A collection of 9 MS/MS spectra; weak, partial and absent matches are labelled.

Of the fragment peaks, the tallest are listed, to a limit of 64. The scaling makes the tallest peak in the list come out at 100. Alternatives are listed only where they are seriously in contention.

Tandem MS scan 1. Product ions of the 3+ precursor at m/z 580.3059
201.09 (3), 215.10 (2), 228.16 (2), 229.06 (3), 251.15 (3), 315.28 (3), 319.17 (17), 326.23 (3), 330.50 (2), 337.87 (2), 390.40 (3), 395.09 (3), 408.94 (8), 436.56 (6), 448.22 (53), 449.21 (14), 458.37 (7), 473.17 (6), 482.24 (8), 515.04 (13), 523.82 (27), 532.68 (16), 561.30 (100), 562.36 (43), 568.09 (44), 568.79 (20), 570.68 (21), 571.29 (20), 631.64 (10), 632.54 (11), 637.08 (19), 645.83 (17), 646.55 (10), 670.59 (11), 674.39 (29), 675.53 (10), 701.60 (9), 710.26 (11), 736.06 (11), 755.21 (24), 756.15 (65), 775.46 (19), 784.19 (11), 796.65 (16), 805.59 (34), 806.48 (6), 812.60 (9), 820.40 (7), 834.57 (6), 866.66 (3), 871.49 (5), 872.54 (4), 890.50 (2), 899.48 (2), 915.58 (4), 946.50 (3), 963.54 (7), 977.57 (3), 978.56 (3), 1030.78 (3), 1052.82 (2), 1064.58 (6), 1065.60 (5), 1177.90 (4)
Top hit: KVSKEDFETILESGR isolated at M+1
Match confidence: 99%
Calculated monoisotopic mass: 1736.8945 Da; Intensity explained: 64%; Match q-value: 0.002; Taxon: Staphylococcus aureus
Fragment annotation:
* 319.17 = y3
* 448.22 = y4
* 561.30 = y5
* 674.39 = y6
* 337.87 = y6 2+
* 775.46 = y7
* 756.15 = y13 2+
* 805.59 = y14 2+
* 228.16 = b2
* 315.28 = b3
* 834.57 = b7
* 963.54 = b8
* 482.24 = b8 2+
* 1064.58 = b9
* 532.68 = b9 2+
* 645.83 = b11 2+
* 710.26 = b12 2+
* 215.10 = y2-NH3
* 796.65 = y14-H2O 2+
* 946.50 = b8-NH3
* 523.82 = b9-H2O 2+
* 637.08 = b11-H2O 2+
* 701.60 = b12-H2O 2+
* 449.21 = y4 isotope
* 562.36 = y5 isotope
* 675.53 = y6 isotope
* 1065.60 = b9 isotope

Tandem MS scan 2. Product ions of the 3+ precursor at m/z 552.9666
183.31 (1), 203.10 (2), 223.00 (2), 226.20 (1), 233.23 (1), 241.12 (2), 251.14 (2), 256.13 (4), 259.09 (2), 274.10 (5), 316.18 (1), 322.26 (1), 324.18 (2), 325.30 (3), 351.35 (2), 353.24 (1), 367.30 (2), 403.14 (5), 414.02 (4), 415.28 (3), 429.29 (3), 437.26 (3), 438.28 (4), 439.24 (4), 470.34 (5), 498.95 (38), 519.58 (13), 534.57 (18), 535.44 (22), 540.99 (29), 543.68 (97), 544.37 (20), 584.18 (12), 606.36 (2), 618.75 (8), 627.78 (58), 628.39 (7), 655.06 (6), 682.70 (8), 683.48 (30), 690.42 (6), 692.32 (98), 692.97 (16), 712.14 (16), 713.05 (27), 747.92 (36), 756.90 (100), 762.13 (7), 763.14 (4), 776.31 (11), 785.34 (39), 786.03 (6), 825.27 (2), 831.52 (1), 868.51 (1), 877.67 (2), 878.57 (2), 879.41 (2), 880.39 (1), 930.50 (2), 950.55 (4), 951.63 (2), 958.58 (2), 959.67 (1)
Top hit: SGEESEVLVADK[+8.0142]NK[+8.0142]K[+8.0142]
Match confidence: 99%
Calculated monoisotopic mass: 1655.8792 Da; Precursor mass error: -0.8 ppm; Intensity explained: 50%; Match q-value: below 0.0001; Taxon: Staphylococcus aureus
Fragment annotation:
* 414.02 = y7 2+
* 470.34 = y8 2+
* 519.58 = y9 2+
* 584.18 = y10 2+
* 627.78 = y11 2+
* 692.32 = y12 2+
* 756.90 = y13 2+
* 785.34 = y14 2+
* 274.10 = b3
* 403.14 = b4
* 747.92 = y13-H2O 2+
* 256.13 = b3-H2O
* 683.48 = y12-H2O 2+ or b13 2+

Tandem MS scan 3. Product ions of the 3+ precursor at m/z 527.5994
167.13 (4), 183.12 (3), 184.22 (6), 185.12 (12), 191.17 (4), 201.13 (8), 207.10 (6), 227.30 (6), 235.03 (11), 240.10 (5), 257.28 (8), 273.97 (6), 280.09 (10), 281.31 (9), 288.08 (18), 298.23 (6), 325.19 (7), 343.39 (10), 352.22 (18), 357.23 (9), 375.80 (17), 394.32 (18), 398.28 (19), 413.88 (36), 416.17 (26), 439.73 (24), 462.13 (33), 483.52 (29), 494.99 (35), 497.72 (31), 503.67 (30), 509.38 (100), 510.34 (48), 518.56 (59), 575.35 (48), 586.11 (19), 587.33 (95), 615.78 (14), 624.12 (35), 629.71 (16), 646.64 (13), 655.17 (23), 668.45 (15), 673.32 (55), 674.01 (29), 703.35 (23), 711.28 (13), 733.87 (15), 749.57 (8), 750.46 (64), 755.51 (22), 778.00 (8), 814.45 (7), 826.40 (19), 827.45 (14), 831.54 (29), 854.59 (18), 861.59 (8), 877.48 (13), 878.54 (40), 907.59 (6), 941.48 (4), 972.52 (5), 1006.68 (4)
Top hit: FANEIQQYGFEVK[+8.0142]
Match confidence: 90%
Calculated monoisotopic mass: 1579.7762 Da; Precursor mass error: +0.1 ppm; Intensity explained: 38%; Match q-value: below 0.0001; Taxon: Staphylococcus aureus
Fragment annotation:
* 587.33 = y5
* 750.46 = y6
* 375.80 = y6 2+
* 878.54 = y7
* 439.73 = y7 2+
* 1006.68 = y8
* 503.67 = y8 2+
* 167.13 = b3 2+
* 462.13 = b4
* 575.35 = b5
* 703.35 = b6
* 352.22 = b6 2+
* 831.54 = b7
* 416.17 = b7 2+
* 497.72 = b8 2+
* 201.13 = b2-H2O
* 343.39 = b6-H2O 2+
* 814.45 = b7-NH3
* 191.17 = a2

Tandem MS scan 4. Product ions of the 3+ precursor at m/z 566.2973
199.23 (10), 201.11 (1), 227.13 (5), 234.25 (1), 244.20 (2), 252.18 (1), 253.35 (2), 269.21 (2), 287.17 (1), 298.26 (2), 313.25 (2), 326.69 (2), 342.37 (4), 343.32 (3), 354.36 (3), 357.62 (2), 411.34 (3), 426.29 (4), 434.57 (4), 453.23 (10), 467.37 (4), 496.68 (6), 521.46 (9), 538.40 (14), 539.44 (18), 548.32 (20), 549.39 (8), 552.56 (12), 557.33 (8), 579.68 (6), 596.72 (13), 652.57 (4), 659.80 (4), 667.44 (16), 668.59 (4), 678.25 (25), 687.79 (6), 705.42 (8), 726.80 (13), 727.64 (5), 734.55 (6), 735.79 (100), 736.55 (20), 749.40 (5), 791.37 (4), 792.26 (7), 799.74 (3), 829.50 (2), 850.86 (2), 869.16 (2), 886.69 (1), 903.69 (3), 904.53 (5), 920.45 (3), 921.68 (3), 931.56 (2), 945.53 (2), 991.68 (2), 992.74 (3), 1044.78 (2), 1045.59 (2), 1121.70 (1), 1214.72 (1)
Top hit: LLASIGYENK[+8.0142]YHDR[+10.0083]
Match confidence: 30%
Fragment annotation:
* 735.79 = y12 2+
* 792.26 = y13 2+
* 227.13 = b2
* 726.80 = y12-H2O 2+
* 829.50 = b8-H2O
* 199.23 = a2

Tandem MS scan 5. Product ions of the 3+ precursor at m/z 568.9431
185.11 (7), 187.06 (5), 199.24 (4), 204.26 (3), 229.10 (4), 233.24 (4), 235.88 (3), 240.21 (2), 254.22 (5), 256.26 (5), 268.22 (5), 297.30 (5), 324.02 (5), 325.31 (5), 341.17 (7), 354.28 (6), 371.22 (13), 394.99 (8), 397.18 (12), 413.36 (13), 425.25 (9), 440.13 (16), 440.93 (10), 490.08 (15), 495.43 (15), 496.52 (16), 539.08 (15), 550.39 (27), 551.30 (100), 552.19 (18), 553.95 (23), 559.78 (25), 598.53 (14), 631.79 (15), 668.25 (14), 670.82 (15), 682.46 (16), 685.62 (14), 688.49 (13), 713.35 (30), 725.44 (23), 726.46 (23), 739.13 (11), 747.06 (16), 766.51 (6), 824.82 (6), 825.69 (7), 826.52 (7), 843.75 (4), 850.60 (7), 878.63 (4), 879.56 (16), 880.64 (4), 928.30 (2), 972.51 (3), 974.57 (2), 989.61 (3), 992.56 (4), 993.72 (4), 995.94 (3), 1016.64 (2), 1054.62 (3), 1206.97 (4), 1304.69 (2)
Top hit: EAEILC[+57.0215]YIDNIDAR[+10.0083]
Match confidence: 99%
Calculated monoisotopic mass: 1703.8064 Da; Precursor mass error: +0.6 ppm; Intensity explained: 31%; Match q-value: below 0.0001; Taxon: Staphylococcus aureus
Fragment annotation:
* 185.11 = y1
* 256.26 = y2
* 371.22 = y3
* 598.53 = y5
* 713.35 = y6
* 826.52 = y7
* 989.61 = y8
* 495.43 = y8 2+
* 631.79 = y10 2+
* 879.56 = b7
* 440.13 = b7 2+
* 992.56 = b8
* 668.25 = b11 2+
* 725.44 = b12 2+
* 354.28 = y3-NH3
* 972.51 = y8-NH3
* 425.25 = b4-H2O
* 974.57 = b8-H2O
* 688.49 = y11 2+ or a6
* 880.64 = b7 isotope

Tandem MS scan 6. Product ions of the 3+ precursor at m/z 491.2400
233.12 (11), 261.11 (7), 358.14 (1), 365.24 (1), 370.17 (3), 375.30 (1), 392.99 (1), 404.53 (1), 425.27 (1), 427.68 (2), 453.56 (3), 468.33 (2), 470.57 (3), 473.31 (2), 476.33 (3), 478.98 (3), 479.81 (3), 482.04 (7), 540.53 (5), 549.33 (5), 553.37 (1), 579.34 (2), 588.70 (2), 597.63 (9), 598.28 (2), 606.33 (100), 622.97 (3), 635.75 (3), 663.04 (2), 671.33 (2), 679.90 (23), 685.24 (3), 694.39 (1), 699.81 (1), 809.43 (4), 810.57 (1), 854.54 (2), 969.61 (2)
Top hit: LFNQN[+0.9840]DSVKYDK
Match confidence: 85%
Other possibilities: LFNQ[+0.9840]NDSVKYDK [10%]
Positional isomers that this scan does not fully resolve.
Calculated monoisotopic mass: 1470.6991 Da; Precursor mass error: -0.6 ppm; Intensity explained: 25%; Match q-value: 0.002; Taxon: Staphylococcus aureus
Fragment annotation, assuming the first:
* 370.17 = y6 2+
* 427.68 = y7 2+
* 969.61 = y8
* 549.33 = y9 2+
* 679.90 = y11 2+
* 261.11 = b2
* 476.33 = y8-H2O 2+
* 233.12 = a2

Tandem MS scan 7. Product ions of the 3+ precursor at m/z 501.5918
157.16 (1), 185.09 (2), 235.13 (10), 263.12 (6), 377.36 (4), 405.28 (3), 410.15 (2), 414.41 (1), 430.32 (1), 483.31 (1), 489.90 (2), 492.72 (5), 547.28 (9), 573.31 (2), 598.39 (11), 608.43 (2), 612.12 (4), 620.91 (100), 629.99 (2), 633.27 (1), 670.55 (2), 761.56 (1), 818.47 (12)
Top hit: YVFSFK[+8.0142]DPNANGK[+8.0142]
Match confidence: 90%
Calculated monoisotopic mass: 1501.7536 Da; Precursor mass error: -0.0 ppm; Intensity explained: 69%; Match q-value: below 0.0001; Taxon: Staphylococcus aureus
Fragment annotation:
* 547.28 = y10 2+
* 620.91 = y11 2+
* 670.55 = y12 2+
* 263.12 = b2
* 235.13 = a2

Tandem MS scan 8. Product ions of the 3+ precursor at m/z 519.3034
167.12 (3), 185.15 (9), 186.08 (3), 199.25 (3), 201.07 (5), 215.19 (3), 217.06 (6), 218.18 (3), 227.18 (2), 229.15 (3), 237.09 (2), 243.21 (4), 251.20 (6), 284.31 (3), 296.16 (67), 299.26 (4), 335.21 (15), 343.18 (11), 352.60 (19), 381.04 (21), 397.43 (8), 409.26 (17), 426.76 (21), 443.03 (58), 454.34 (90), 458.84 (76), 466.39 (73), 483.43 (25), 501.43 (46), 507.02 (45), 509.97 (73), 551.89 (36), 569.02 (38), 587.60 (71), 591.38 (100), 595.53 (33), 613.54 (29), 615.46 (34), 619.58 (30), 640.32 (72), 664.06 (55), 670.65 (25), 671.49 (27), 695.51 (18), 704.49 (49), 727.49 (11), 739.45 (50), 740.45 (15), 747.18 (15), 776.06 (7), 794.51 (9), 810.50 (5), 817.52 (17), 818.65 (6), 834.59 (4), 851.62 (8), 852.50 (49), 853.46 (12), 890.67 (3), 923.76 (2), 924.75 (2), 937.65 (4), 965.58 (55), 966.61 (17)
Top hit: R[+10.0083]PFNDVLLHGLVR[+10.0083]
Match confidence: 99%
Calculated monoisotopic mass: 1554.8898 Da; Precursor mass error: -0.9 ppm; Intensity explained: 47%; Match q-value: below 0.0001; Taxon: Staphylococcus aureus
Fragment annotation:
* 185.15 = y1
* 284.31 = y2
* 397.43 = y3
* 199.25 = y3 2+
* 454.34 = y4
* 591.38 = y5
* 704.49 = y6
* 352.60 = y6 2+
* 817.52 = y7
* 409.26 = y7 2+
* 458.84 = y8 2+
* 695.51 = y12 2+
* 640.32 = b5
* 739.45 = b6
* 852.50 = b7
* 426.76 = b7 2+
* 965.58 = b8
* 483.43 = b8 2+
* 551.89 = b9 2+
* 167.12 = y1-H2O
* 834.59 = b7-H2O
* 740.45 = b6 isotope
* 818.65 = y7 isotope
* 853.46 = b7 isotope
* 966.61 = b8 isotope

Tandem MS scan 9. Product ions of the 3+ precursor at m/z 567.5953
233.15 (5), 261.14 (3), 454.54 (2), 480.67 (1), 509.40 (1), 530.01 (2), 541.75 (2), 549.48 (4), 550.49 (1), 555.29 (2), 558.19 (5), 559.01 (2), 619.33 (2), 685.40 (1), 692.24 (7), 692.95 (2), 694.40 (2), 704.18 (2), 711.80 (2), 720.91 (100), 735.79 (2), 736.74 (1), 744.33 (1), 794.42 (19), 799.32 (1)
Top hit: IFGPTK[+8.0142]DWEC[+57.0215]SC[+57.0215]GK[+8.0142]
Match confidence: 90%
Calculated monoisotopic mass: 1699.7669 Da; Precursor mass error: -1.7 ppm; Intensity explained: 81%; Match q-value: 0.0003
Fragment annotation:
* 619.33 = y5
* 692.24 = y11 2+
* 720.91 = y12 2+
* 794.42 = y13 2+
* 530.01 = y13 3+
* 261.14 = b2
* 711.80 = y12-H2O 2+
* 233.15 = a2

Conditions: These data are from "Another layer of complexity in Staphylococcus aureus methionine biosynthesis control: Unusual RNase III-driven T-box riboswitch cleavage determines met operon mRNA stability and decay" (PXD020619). Taxonomy: Staphylococcus aureus subsp. aureus str. Newman. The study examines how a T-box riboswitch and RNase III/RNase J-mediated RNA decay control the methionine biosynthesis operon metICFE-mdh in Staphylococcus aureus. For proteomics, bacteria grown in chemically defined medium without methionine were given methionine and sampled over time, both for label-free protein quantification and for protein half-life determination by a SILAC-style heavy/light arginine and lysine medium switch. Proteins were proteolysed with trypsin. Fragment m/z values are accurate only to about 0.5.